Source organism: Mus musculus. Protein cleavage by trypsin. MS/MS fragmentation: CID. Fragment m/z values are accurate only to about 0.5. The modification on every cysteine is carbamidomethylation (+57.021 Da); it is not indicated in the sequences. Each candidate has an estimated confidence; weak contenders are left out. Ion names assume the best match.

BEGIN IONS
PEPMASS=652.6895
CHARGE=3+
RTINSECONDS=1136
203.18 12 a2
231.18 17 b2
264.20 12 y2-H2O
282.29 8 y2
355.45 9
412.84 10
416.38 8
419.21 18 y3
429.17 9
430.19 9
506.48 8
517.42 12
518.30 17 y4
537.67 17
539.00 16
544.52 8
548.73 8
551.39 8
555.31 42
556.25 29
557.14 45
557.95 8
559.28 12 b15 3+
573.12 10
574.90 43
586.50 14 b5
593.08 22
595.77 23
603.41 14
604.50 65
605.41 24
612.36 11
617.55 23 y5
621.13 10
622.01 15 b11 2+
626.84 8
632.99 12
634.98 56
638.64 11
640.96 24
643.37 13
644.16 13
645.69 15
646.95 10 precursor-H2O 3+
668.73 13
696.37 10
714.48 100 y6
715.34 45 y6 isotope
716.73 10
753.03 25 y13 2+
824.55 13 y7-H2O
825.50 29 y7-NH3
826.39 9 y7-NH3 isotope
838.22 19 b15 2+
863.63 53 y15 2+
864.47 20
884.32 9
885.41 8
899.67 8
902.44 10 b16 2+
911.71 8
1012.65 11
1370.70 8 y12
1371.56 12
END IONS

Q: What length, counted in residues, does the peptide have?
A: Peptide length = 17 residues.

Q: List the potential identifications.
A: TESK(+6.02)K(+6.02)PQSSEQPVVHEK(+6.02), probability 99%

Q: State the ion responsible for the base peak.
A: The m/z 714.48 peak is y6, meaning the last 6 residues (PVVHEK), charge 1+.

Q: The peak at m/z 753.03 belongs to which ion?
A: m/z 753.03 is y13 2+: the last 13 residues (KPQSSEQPVVHEK), charge 2+.

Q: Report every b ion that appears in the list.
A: b2, b5, b11, b15 and b16.

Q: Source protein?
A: Calpastatin (Cast, P51125), residues 113 to 129.